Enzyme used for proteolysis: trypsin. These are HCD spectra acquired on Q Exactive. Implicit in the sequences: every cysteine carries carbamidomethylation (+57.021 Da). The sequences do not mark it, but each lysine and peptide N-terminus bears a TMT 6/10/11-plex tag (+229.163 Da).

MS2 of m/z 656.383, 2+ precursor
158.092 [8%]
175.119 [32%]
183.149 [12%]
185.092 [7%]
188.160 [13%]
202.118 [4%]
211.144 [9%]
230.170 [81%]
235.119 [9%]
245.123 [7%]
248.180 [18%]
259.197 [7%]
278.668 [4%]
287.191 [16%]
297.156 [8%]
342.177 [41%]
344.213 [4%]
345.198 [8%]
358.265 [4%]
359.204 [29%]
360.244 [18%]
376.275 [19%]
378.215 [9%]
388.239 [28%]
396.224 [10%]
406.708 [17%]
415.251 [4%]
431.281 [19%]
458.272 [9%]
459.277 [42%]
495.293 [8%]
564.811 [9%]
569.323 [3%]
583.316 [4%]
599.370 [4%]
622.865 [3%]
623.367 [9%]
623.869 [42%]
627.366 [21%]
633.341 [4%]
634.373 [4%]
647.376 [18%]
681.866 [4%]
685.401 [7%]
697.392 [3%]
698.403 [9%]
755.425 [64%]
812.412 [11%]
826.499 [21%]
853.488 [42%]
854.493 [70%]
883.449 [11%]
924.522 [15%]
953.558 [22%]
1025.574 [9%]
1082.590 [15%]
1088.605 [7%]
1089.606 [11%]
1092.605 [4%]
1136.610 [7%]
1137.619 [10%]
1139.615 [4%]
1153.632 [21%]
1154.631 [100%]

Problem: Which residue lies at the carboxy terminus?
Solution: Arginine, written R.

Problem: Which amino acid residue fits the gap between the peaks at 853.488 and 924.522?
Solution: Between the peaks lies a gap of 71.034, matching alanine (A), for which the residue mass is 71.037.

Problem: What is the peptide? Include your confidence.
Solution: GTAPAAGVVPSR [99%]

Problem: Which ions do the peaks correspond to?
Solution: [(175.119, "y1"), (359.204, "y3"), (458.272, "y4"), (685.401, "y7"), (853.488, "y9"), (924.522, "y10"), (1025.574, "y11"), (287.191, "b1"), (388.239, "b2"), (459.277, "b3"), (627.366, "b5"), (698.403, "b6"), (755.425, "b7"), (854.493, "b8"), (953.558, "b9"), (158.092, "y1-17"), (245.123, "y2-17"), (342.177, "y3-17"), (259.197, "a1"), (360.244, "a2"), (431.281, "a3"), (599.370, "a5"), (826.499, "a8"), (647.376, "parent-18^2"), (185.092, "internal PS"), (297.156, "internal PAAG"), (396.224, "internal PAAGV"), (495.293, "internal PAAGVV"), (230.170, "whole tag")]